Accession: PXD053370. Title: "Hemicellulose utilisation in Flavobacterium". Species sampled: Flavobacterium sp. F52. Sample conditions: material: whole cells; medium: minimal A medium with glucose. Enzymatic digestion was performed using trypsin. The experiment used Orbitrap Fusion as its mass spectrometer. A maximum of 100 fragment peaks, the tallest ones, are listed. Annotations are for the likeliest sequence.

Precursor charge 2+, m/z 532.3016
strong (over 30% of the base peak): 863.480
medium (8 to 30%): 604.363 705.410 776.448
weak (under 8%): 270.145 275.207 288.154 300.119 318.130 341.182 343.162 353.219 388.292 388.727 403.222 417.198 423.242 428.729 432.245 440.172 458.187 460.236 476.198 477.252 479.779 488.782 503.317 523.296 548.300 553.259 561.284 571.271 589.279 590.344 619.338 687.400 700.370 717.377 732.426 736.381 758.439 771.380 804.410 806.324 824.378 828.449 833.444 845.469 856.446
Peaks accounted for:
275.207 y2
388.292 y3
503.317 y4
604.363 y5
705.410 y6
776.448 y7
388.727 y7++
863.480 y8
432.245 y8++
488.782 y9++
288.154 b3
460.236 b5
561.284 b6
687.400 y6-H2O
758.439 y7-H2O
845.469 y8-H2O
423.242 y8-H2O++
479.779 y9-H2O++
270.145 b3-H2O
341.182 b4-H2O
771.380 b8-H2O
523.296 parent-H2O++
300.119 internal-TTD-H2O
318.130 internal-TTD
Best match: SISATTDLKK
Confidence in the match: very high
Modifications: none | Chemical formula: C45H82N12O17 | Monoisotopic mass: 1062.5921 Da | Intensity explained: 79% | Cleavages seen: 8 of 9 | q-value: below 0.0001 | Protein: DUF3347 domain-containing protein (BB050_02332, A0AAC9GID2) | Position in protein: 102-111